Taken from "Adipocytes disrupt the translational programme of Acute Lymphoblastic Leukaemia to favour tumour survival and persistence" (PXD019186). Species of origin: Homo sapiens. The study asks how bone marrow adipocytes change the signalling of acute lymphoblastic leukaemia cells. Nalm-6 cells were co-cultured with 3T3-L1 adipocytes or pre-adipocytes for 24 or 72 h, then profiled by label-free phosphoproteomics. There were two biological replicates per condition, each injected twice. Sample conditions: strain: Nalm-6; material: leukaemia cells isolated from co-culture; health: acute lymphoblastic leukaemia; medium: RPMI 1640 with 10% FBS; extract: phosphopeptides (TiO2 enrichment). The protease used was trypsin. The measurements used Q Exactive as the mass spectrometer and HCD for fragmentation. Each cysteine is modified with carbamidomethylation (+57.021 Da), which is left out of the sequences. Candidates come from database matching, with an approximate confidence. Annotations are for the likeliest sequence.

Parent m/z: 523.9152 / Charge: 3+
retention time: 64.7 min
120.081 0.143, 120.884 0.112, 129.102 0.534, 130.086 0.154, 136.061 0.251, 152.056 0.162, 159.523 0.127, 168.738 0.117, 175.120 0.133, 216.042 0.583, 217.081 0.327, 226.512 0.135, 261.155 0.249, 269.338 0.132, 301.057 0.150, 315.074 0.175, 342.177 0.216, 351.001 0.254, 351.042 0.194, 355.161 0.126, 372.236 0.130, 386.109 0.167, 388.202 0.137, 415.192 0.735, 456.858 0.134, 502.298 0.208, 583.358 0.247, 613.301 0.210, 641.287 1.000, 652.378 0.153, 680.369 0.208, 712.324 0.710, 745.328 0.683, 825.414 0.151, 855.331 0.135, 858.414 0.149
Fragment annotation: 261.155 [y2 +NK], 502.298 [y5 +AAV], 745.328 [y6 +Y(ph)], 858.414 [y7 +L], 415.192 [b3 +REE], 641.287 [b5 +PE], 712.324 [b6 +A], 825.414 [b7 +L], 129.102 [y1-H2O], 130.086 [y1-NH3], 315.074 [internal-Y(ph)A], 386.109 [internal-Y(ph)AA], 216.042 [imm Y(ph)]
Leading candidate: REEPEALY(ph)AAVNK (prob. 0.99)
Mods: phosphorylation on Y8
Elemental formula: C65H105N18O25P
Error: +0.1 ppm
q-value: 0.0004
Protein: Intersectin-2 (ITSN2, Q9NZM3)
Protein's organism: Homo sapiens